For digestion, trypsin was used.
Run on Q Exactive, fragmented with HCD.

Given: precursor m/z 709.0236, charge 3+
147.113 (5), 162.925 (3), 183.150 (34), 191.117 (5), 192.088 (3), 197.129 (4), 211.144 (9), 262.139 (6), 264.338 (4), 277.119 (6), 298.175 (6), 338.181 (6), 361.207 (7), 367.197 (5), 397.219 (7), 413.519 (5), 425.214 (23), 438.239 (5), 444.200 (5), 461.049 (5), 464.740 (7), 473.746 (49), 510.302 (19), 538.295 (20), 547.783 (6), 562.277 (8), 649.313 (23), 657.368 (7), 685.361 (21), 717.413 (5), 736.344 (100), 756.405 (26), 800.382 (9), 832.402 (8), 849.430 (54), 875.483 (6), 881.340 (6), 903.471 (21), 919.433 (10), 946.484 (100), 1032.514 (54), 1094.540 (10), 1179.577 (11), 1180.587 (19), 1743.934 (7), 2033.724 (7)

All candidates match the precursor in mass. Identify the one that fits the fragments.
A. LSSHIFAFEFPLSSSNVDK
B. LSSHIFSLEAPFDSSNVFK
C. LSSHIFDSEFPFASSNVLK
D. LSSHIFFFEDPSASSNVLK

A, i.e. LSSHIFAFEFPLSSSNVDK.

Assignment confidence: 99%
Fragment ions: y7 at 736.344, y9 at 946.484, y8 at 849.430, b9 at 1032.514, y9^2 at 473.746, internal PL-CO at 183.150, b7 at 756.405, y6 at 649.313, b4 at 425.214, b6 at 685.361, b8 at 903.471, b5 at 538.295, a5 at 510.302, b10 at 1179.577, internal PL at 211.144, y5 at 562.277, y8-NH3 at 832.402, a6 at 657.368, y3 at 361.207, y9-H2O^2 at 464.740, a4 at 397.219, y2 at 262.139, internal SHI at 338.181, internal PLS at 298.175, internal FE at 277.119, y1 at 147.113